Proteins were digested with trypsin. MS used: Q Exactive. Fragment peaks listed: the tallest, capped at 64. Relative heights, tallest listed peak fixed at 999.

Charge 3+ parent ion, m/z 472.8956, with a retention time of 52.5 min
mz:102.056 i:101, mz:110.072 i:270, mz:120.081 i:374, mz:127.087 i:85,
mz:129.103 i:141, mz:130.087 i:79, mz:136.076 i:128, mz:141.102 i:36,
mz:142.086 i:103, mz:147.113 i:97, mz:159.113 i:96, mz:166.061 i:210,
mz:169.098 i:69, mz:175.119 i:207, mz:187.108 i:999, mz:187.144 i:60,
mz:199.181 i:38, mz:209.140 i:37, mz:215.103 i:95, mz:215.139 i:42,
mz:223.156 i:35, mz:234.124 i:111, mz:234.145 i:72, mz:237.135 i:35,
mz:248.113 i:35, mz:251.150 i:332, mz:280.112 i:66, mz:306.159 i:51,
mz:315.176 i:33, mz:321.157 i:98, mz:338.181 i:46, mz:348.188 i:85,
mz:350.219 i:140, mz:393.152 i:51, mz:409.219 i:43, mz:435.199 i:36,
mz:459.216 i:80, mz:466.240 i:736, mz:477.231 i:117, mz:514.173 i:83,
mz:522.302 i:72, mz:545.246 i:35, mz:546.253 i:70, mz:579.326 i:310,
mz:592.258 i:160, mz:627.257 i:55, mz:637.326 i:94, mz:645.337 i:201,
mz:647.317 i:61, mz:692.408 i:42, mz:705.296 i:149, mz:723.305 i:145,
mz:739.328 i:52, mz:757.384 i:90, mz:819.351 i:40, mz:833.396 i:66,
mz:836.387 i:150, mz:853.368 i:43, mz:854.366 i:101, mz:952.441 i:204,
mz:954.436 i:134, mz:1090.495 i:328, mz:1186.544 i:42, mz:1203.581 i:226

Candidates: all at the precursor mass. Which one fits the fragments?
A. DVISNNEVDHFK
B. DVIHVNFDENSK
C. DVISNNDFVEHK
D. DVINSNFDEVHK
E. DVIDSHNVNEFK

(B)
The counts of b and y ions that match are 4 for A, 9 for B, 3 for C, 3 for D and 3 for E.

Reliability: firm
Assignments: 102.056 imm(E), 110.072 imm(H), 120.081 imm(F), 129.103 y1-18, 130.087 y1-17, 147.113 y1, 187.108 a2, 215.103 b2, 234.145 y2, 348.188 y3, 350.219 int VIH, 459.216 y4-18, 477.231 y4, 592.258 y5, 739.328 y6, 853.368 y7, 952.441 y8
Another precursor seems to contribute: QHGSPSELIGAYR [z=3] - 175.119 y1, 338.181 y2, 409.219 y3, 466.240 y4, 579.326 y5, 692.408 y6, 723.305 b7, 836.387 b8